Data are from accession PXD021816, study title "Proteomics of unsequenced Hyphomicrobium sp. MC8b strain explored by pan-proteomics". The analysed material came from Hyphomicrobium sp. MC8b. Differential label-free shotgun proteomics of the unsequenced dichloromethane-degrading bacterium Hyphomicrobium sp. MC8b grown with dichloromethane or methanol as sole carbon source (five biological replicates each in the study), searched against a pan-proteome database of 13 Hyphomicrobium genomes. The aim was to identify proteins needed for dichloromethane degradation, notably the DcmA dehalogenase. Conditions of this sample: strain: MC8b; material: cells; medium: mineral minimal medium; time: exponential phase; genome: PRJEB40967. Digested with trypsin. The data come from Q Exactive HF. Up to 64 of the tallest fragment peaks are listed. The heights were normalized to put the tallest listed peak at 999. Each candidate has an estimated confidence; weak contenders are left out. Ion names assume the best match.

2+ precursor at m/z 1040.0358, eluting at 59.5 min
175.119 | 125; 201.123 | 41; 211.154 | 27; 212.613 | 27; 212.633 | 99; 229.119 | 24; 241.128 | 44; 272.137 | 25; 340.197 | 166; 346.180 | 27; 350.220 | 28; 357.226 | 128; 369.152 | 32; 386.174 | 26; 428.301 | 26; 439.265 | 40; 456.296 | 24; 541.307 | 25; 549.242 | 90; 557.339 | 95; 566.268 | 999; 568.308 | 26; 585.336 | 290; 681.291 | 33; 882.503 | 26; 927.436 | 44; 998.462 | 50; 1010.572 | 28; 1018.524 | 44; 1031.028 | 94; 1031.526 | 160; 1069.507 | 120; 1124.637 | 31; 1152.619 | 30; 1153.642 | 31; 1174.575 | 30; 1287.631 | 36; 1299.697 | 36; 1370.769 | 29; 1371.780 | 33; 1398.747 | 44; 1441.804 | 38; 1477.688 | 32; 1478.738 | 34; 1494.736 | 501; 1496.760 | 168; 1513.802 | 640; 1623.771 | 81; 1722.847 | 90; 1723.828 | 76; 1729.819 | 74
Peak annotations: {"y(1) +R": 175.119, "y(3) +GN": 346.180, "y(5) +YG": 566.268, "y(6) +D": 681.291, "y(8) +FV": 927.436, "y(9) +A": 998.462, "y(10) +A": 1069.507, "y(14)": 1494.736, "y(15) +E": 1623.771, "y(16) +V": 1722.847, "b(2) +VT": 201.123, "b(3) +R": 357.226, "b(4) +V": 456.296, "b(5) +E": 585.336, "b(8) +PSL": 882.503, "b(9) +Q": 1010.572, "b(10)^2+ +A": 541.307, "b(11) +A": 1152.619, "b(12) +F": 1299.697, "b(13) +V": 1398.747, "b(14) +D": 1513.802, "y(2)-NH3": 272.137, "y(4)-NH3": 386.174, "y(5)-NH3": 549.242, "y(14)-NH3": 1477.688, "b(3)-NH3": 340.197, "b(4)-NH3": 439.265, "b(5)-NH3": 568.308, "b(14)-NH3": 1496.760, "a(4)": 428.301, "a(5)": 557.339, "a(11)": 1124.637, "parent-H2O^2+": 1031.028, "parent-NH3^2+": 1031.526, "int. VE": 229.119}
Putative IDs:
1) VTRVEPSLQAAFVDYGGNR 99%
PTMs: none | Monoisotopic mass: 2078.0545 Da | Precursor mass error: +1.2 ppm | Backbone bonds with an ion: 13 of 18 | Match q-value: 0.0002 | Measured neutral mass: 2078.057 Da